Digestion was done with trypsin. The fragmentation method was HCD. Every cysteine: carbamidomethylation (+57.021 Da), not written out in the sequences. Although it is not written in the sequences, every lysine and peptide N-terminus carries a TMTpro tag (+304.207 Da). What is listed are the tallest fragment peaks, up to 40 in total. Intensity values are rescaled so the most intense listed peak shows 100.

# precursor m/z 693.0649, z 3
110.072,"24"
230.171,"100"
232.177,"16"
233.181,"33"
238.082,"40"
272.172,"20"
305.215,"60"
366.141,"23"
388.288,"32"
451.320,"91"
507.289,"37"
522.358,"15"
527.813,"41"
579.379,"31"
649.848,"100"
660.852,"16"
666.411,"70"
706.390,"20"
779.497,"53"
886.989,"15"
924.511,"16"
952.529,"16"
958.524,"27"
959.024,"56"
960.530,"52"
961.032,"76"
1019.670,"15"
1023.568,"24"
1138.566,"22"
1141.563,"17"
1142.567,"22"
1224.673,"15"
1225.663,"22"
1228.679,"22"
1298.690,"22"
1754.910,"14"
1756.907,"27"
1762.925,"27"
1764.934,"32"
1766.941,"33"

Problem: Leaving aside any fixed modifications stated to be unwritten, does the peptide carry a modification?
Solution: Yes, report oxidation on W1.

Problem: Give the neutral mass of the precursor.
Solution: Neutral mass = 3 × (m/z − 1.00728) = 2076.173 Da.

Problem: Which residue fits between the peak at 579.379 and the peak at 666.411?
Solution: Gap 87.032: serine (S), residue mass 87.032.

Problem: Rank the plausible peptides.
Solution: W(+15.99)KDEDISQK (0.90)

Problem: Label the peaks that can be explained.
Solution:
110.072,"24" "?"
230.171,"100" "?"
232.177,"16" "?"
233.181,"33" "?"
238.082,"40" "?"
272.172,"20" "?"
305.215,"60" "cleaved tag"
366.141,"23" "?"
388.288,"32" "?"
451.320,"91" "y1"
507.289,"37" "b1"
522.358,"15" "?"
527.813,"41" "b3++"
579.379,"31" "y2"
649.848,"100" "b5++"
660.852,"16" "?"
666.411,"70" "y3"
706.390,"20" "b6++"
779.497,"53" "y4"
886.989,"15" "?"
924.511,"16" "?"
952.529,"16" "?"
958.524,"27" "?"
959.024,"56" "?"
960.530,"52" "?"
961.032,"76" "?"
1019.670,"15" "?"
1023.568,"24" "y6"
1138.566,"22" "?"
1141.563,"17" "?"
1142.567,"22" "?"
1224.673,"15" "?"
1225.663,"22" "?"
1228.679,"22" "?"
1298.690,"22" "b5"
1754.910,"14" "?"
1756.907,"27" "?"
1762.925,"27" "?"
1764.934,"32" "?"
1766.941,"33" "?"

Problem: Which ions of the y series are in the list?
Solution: y1, y2, y3, y4 and y6.

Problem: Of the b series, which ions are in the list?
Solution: b1, b3, b5 and b6.